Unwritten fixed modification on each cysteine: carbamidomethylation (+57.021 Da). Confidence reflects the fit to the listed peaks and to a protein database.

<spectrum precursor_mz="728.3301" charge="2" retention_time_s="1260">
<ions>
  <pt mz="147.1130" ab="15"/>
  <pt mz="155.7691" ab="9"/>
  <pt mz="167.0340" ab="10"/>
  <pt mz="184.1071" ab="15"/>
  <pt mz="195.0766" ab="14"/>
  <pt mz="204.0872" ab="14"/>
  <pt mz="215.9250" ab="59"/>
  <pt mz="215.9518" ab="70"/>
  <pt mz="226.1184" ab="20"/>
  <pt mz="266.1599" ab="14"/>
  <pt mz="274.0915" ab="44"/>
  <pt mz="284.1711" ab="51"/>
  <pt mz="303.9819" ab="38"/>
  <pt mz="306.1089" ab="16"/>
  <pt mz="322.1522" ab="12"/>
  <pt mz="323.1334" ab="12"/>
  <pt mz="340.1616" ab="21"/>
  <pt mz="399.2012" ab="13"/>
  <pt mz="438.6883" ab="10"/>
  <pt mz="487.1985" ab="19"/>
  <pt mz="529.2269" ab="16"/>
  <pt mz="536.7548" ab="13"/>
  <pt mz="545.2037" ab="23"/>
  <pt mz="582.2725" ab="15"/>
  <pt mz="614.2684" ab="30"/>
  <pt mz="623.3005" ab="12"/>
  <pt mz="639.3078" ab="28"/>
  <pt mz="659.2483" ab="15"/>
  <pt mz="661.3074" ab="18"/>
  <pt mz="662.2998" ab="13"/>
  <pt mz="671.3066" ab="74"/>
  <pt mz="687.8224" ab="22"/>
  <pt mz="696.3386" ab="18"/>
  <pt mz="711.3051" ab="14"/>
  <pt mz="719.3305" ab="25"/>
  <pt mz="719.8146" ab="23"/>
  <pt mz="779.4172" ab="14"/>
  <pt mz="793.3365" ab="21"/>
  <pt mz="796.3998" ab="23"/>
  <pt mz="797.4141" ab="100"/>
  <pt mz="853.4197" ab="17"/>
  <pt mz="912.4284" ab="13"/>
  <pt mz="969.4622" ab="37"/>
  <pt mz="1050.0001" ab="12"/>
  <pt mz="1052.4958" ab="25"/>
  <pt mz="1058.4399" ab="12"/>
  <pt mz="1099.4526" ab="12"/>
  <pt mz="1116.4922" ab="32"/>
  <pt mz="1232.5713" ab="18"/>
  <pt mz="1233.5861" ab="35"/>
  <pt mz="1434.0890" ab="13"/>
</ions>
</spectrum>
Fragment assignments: y1 at 147.1130; y2 at 284.1711; y3 at 399.2012; y7 at 797.4141; y8 at 912.4284; y9 at 969.4622; y10 at 1116.4922; y12²⁺ at 671.3066; b3 at 340.1616; b4 at 487.1985; b6 at 659.2483; y2-H2O at 266.1599; y7-H2O at 779.4172; y10-CH4SO at 1052.4958; y10-NH3 at 1099.4526; y11-NH3²⁺ at 614.2684; y12-CH4SO²⁺ at 639.3078; y12-H2O²⁺ at 662.2998; b2-NH3 at 195.0766; b3-H2O at 322.1522; b3-NH3 at 323.1334; a2 at 184.1071; precursor-H2O²⁺ at 719.3305; precursor-NH3²⁺ at 719.8146; int(PQ) at 226.1184; int(PQM(ox)GD) at 545.2037
Hits: {"NPQM(ox)GDPTSLDHK": "99%"}
Theoretical neutral mass: 1454.6460 Da | Matched intensity: 55% | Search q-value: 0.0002 | Protein: Formin binding protein 1 (FNBP1, G5E6K6) | Residues: 473-485 | Stretches of unproven order: P2-Q3, P7-L10

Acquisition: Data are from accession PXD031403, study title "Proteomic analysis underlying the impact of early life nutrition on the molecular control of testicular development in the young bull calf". Source species: Bos taurus. The sample: material: testes parenchyma. Protease used: trypsin. Fragmentation by HCD; spectra measured on Q Exactive.